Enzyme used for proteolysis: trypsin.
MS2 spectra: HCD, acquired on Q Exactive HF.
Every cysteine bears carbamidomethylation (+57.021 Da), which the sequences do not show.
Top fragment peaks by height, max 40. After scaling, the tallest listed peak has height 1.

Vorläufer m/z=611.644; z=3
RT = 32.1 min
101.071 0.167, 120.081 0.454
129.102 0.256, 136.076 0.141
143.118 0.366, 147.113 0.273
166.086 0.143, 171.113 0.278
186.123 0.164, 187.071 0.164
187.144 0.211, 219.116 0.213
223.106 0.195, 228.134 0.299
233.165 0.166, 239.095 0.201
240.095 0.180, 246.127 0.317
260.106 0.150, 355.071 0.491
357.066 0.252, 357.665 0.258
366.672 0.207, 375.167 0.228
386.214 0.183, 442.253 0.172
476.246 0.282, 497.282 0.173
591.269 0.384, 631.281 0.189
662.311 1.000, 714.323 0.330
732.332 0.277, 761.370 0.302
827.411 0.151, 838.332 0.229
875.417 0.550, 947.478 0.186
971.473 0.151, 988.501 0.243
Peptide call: M(ox)VQQQTILNVADNSGAK
Confidence in the match: almost certain, 99%
Mods: oxidation on M1
Calculated mass: 1831.9098 Da
Matched intensity: 58%
Bond coverage: 10 of 16
Residues the ladder does not order: M1-Q3, N13-A16
Fragment ions: y1 = 147.113; y5 = 476.246; y6 = 591.269; y7 = 662.311; y8 = 761.370; y9 = 875.417; y10 = 988.501; b3 = 375.167; b5 = 631.281; b6 = 732.332; y1-H2O = 129.102; y10-NH3 = 971.473; b6-H2O = 714.323; b7-H2O = 827.411; a2 = 219.116; internal VA-CO = 143.118; internal VA = 171.113; internal AD = 187.071; internal VQ = 228.134; imm(Q) = 101.071